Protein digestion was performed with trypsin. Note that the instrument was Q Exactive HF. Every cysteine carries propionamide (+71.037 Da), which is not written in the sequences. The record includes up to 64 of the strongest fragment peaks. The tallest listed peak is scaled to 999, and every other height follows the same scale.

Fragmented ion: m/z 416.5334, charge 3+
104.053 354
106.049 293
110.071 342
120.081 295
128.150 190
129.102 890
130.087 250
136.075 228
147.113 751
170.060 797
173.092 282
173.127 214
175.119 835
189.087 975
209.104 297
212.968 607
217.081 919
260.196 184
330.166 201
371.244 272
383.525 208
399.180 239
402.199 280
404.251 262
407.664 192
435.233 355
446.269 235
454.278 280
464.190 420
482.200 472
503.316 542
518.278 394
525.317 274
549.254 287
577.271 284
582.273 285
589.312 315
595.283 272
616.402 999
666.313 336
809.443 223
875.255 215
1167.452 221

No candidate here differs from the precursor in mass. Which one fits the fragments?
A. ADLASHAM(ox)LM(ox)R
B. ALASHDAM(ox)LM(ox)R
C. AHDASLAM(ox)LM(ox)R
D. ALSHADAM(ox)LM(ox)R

C, AHDASLAM(ox)LM(ox)R. The b and y ion matches total 5 for A, 5 for B, 7 for C and 5 for D.

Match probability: 0.99
Labelled peaks: 104.053 (imm. M), 110.071 (imm. H), 175.119 (y1), 209.104 (b2), 435.233 (y3), 464.190 (b5-H2O), 482.200 (b5), 518.278 (y4-CH4SO), 577.271 (b6-H2O), 582.273 (y4), 589.312 (y5-CH4SO), 595.283 (b6), 666.313 (b7)